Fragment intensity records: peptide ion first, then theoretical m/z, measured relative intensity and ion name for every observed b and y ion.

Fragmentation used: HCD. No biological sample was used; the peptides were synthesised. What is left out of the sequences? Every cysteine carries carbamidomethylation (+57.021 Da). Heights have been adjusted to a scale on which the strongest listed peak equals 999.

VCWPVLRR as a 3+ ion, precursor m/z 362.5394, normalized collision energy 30
175.119: 300 y(1) / 260.106: 70 b(2) / 272.190: 20 y(4)++ /
320.716: 889 y(5)++ / 331.220: 10 y(2) / 413.756: 599 y(6)++ /
444.304: 60 y(3) / 493.771: 999 y(7)++ / 543.373: 60 y(4) /
640.425: 380 y(5)

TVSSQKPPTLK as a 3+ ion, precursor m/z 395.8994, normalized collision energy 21
147.113: 20 y(1) / 201.123: 120 b(2) / 278.179: 20 y(5)++ /
406.255: 10 y(7)++ / 449.771: 40 y(8)++ / 458.297: 10 y(4) /
493.287: 999 y(9)++ / 542.822: 90 y(10)++ / 555.350: 120 y(5) /
683.445: 30 y(6) / 811.504: 10 y(7)

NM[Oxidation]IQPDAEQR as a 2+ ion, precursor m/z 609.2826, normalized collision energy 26
175.119: 10 y(1) / 262.086: 569 b(2) / 303.178: 30 y(2) /
375.170: 280 b(3) / 422.201: 20 y(7)++ / 432.220: 20 y(3) /
503.228: 270 b(4) / 552.261: 40 y(9)++ / 600.281: 30 b(5) /
618.284: 20 y(5) / 715.337: 999 y(6) / 843.396: 360 y(7) /
915.388: 10 b(8) / 956.480: 360 y(8)

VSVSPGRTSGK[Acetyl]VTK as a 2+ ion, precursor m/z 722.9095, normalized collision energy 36
147.113: 519 y(1) / 187.108: 849 b(2) / 248.160: 999 y(2) /
347.229: 220 y(3) / 373.208: 70 b(4) / 536.809: 410 y(10)++ /
580.325: 370 y(11)++ / 629.859: 240 y(12)++ / 673.375: 460 y(13)++ /
1072.611: 989 y(10) / 1098.590: 659 b(11) / 1159.643: 739 y(11) /
1197.659: 410 b(12) / 1258.711: 100 y(12) / 1298.706: 170 b(13) /
1345.743: 170 y(13)

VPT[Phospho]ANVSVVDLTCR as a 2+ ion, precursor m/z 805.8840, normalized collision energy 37
175.119: 120 y(1) / 197.128: 90 b(2) / 335.150: 50 y(2) /
378.142: 80 b(3) / 436.197: 90 y(3) / 449.180: 20 b(4) /
549.281: 480 y(4) / 563.223: 80 b(5) / 662.291: 30 b(6) /
664.308: 240 y(5) / 763.377: 400 y(6) / 862.445: 270 y(7) /
949.477: 999 y(8) / 1048.546: 320 y(9) / 1162.589: 300 y(10) /
1233.626: 240 y(11)

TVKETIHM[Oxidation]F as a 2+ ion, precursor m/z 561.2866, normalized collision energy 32
166.086: 60 y(1) / 201.123: 509 b(2) / 313.122: 569 y(2) /
405.229: 410 b(7)++ / 450.181: 759 y(3) / 458.261: 150 b(4) /
461.229: 889 y(7)++ / 478.747: 240 b(8)++ / 510.763: 180 y(8)++ /
559.309: 60 b(5) / 563.265: 130 y(4) / 664.312: 380 y(5) /
672.393: 120 b(6) / 793.355: 609 y(6) / 809.452: 200 b(7) /
921.450: 999 y(7)

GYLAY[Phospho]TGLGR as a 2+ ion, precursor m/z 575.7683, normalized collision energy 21
175.119: 20 y(1) / 221.092: 280 b(2) / 232.140: 90 y(2) /
334.176: 360 b(3) / 345.224: 30 y(3) / 402.246: 70 y(4) /
405.213: 140 b(4) / 409.184: 50 y(7)++ / 465.726: 999 y(8)++ /
503.294: 170 y(5) / 547.258: 30 y(9)++ / 648.243: 80 b(5) /
746.323: 380 y(6) / 749.291: 30 b(6) / 806.312: 20 b(7) /
817.360: 779 y(7) / 919.396: 50 b(8) / 930.444: 210 y(8) /
976.418: 10 b(9)

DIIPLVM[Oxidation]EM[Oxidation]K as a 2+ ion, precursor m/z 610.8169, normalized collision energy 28
229.118: 559 b(2) / 294.148: 10 y(2) / 342.202: 110 b(3) /
440.219: 919 y(7)++ / 496.761: 200 y(8)++ / 570.226: 30 y(4) /
669.295: 60 y(5) / 782.379: 40 y(6) / 879.431: 999 y(7) /
992.516: 60 y(8)

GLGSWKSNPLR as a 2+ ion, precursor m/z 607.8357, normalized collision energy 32
171.113: 210 b(2) / 175.119: 240 y(1) / 228.134: 90 b(3) /
288.203: 20 y(2) / 315.166: 110 b(4) / 357.716: 90 y(6)++ /
385.256: 200 y(3) / 450.756: 160 y(7)++ / 494.272: 200 y(8)++ /
499.299: 170 y(4) / 501.246: 40 b(5) / 522.783: 599 y(9)++ /
579.325: 150 y(10)++ / 586.331: 999 y(5) / 629.341: 20 b(6) /
714.426: 729 y(6) / 716.373: 40 b(7) / 830.416: 60 b(8) /
900.505: 350 y(7) / 987.537: 110 y(8) / 1040.552: 40 b(10) /
1044.558: 370 y(9)

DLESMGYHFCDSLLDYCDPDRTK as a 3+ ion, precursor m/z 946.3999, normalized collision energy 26
229.118: 424 b(2) / 308.674: 293 y(5)++ / 358.161: 252 b(3) /
404.262: 202 y(3) / 445.193: 202 b(4) / 527.735: 515 y(8)++ /
585.248: 202 y(9)++ / 616.341: 999 y(5) / 641.790: 282 y(10)++ /
731.368: 222 y(6) / 741.848: 404 y(12)++ / 891.399: 434 y(7) /
892.369: 222 b(15)++ / 952.911: 222 y(15)++ / 1021.441: 494 y(16)++ /
1054.462: 434 y(8) / 1080.446: 141 b(9) / 1102.972: 172 y(17)++ /
1131.483: 868 y(18)++ / 1169.489: 596 y(9) / 1197.003: 282 y(19)++ /
1240.519: 767 y(20)++ / 1282.573: 192 y(10) / 1305.041: 484 y(21)++ /
1355.503: 343 b(11) / 1783.730: 161 b(15)

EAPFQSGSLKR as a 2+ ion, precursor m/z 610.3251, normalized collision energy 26
175.119: 20 y(1) / 201.087: 20 b(2) / 388.225: 10 y(7)++ /
461.759: 20 y(8)++ / 510.285: 999 y(9)++ / 545.804: 60 y(10)++ /
560.352: 50 y(5) / 647.383: 120 y(6) / 775.442: 90 y(7) /
922.510: 40 y(8) / 1019.563: 70 y(9)

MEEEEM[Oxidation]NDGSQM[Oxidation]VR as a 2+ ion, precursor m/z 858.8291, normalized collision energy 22
175.119: 579 y(1) / 261.090: 450 b(2) / 274.187: 330 y(2) /
390.133: 470 b(3) / 421.223: 430 y(3) / 519.176: 450 b(4) /
549.281: 460 y(4) / 599.745: 120 y(10)++ / 636.313: 260 y(5) /
648.218: 370 b(5) / 664.266: 160 y(11)++ / 693.335: 909 y(6) /
728.788: 999 y(12)++ / 793.309: 220 y(13)++ / 795.254: 320 b(6) /
808.362: 549 y(7) / 909.296: 180 b(7) / 922.405: 809 y(8) /
1024.323: 460 b(8) / 1069.440: 719 y(9) / 1081.345: 110 b(9) /
1168.377: 100 b(10) / 1198.483: 629 y(10) / 1296.435: 130 b(11) /
1327.525: 420 y(11) / 1443.471: 90 b(12) / 1456.568: 200 y(12) /
1542.539: 270 b(13)